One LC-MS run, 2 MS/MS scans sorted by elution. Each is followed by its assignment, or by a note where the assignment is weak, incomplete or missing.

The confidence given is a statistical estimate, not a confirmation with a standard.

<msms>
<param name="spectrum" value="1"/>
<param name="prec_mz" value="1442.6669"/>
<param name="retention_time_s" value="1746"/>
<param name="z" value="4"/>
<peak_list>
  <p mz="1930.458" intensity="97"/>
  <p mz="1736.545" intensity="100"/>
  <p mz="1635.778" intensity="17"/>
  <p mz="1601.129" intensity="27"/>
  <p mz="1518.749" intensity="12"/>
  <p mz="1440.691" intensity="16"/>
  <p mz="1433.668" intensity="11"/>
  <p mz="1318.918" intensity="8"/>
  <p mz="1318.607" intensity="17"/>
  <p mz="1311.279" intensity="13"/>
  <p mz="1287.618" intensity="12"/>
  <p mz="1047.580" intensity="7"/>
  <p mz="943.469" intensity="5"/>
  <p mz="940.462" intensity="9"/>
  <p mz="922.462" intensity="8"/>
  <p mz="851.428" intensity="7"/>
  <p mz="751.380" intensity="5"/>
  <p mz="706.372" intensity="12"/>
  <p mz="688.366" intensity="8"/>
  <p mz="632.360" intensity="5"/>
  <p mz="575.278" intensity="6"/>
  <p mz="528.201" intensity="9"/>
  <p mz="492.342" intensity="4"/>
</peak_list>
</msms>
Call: no confident match

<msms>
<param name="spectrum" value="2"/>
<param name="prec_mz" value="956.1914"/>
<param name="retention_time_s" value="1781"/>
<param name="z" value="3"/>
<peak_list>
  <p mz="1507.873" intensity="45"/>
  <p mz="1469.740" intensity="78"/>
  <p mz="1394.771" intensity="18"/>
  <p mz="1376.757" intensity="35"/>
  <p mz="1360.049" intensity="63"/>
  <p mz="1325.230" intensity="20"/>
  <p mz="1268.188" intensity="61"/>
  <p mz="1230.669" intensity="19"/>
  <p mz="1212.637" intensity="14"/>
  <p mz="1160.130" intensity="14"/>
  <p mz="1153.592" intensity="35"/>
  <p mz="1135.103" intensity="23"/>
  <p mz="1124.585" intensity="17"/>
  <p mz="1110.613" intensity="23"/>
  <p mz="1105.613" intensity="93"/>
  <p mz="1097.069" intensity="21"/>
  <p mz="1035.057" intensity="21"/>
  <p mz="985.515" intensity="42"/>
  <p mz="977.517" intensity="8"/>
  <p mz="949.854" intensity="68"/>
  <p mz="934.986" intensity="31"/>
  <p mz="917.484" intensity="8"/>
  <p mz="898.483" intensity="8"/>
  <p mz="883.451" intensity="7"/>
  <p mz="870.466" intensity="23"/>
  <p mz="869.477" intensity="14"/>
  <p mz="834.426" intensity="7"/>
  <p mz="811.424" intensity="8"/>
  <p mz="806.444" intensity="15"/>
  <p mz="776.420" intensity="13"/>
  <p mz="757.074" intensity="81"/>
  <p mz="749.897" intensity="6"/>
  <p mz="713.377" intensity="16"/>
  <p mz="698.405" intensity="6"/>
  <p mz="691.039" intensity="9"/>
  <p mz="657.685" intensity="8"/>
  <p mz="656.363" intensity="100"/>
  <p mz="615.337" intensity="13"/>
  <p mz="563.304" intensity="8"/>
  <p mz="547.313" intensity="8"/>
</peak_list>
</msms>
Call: not identified

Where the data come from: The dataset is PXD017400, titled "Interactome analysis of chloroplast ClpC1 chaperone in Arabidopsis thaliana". The sample is from Arabidopsis thaliana. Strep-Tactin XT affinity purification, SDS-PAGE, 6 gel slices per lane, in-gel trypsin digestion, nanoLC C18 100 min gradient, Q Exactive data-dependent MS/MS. Conditions of this sample: material: rosette leaf, StrepTactin affinity eluate. enzyme=trypsin. Acquisition instrument: Q Exactive.